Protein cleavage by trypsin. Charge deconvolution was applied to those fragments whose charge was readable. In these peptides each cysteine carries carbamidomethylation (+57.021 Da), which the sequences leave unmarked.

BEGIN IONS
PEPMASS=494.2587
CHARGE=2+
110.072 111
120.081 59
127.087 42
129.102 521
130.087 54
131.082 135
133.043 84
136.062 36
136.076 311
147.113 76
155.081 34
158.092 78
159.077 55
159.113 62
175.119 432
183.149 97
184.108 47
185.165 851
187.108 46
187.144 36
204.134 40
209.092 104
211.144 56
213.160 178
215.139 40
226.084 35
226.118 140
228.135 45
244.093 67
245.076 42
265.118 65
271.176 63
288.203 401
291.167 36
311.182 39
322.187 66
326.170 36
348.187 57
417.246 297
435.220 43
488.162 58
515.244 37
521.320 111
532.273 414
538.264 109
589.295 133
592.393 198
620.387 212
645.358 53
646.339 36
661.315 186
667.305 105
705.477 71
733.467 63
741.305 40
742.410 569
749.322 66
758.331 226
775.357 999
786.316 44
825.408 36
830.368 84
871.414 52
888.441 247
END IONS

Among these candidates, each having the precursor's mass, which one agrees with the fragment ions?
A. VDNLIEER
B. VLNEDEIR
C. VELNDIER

VLNEDEIR (B). A count of matched b and y ions gives 2 for A, 8 for B and 4 for C.

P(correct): 99%
Annotation: {"y6": 775.357, "a2": 185.165, "y1": 175.119, "y4": 532.273, "y2": 288.203, "y3": 417.246, "y7": 888.441, "y6-17": 758.331, "y5": 661.315, "b2": 213.160, "y1-17": 158.092, "int. NE": 244.093, "y2-17": 271.176, "int. NEDE": 488.162, "y7-17": 871.414, "int. LN": 228.135, "int. ED": 245.076, "y4-17": 515.244, "int. NE-18": 226.084}